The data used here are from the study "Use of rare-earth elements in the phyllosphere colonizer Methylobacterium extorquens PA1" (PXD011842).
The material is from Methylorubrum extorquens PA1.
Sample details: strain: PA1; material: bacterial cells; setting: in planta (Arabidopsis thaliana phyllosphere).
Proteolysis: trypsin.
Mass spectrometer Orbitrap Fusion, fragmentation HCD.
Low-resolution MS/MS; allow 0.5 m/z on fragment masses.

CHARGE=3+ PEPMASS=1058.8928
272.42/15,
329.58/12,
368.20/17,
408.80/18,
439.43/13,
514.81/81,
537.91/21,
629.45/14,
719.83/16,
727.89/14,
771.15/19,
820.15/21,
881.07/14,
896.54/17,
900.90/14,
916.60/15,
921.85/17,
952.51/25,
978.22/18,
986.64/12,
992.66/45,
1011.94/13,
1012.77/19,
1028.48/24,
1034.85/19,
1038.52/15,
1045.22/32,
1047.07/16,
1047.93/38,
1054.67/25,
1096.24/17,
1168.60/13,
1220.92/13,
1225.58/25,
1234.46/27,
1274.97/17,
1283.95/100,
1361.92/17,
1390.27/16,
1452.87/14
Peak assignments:
m/z 368.20: a5
m/z 408.80: y6²⁺
m/z 514.81: y8²⁺
m/z 992.66: y19²⁺ or b13
m/z 1028.48: y8
m/z 1054.67: y21-H2O²⁺
m/z 1234.46: y26²⁺
m/z 1283.95: y27²⁺
m/z 1361.92: y29²⁺
m/z 1390.27: y30²⁺
Hits:
1. AAGPVGGVVGGAVGAATGTVGGVLGVDPDARREER (confidence 60%)
2. something unlisted (confidence 40%)
Precursor neutral mass: 3173.657 Da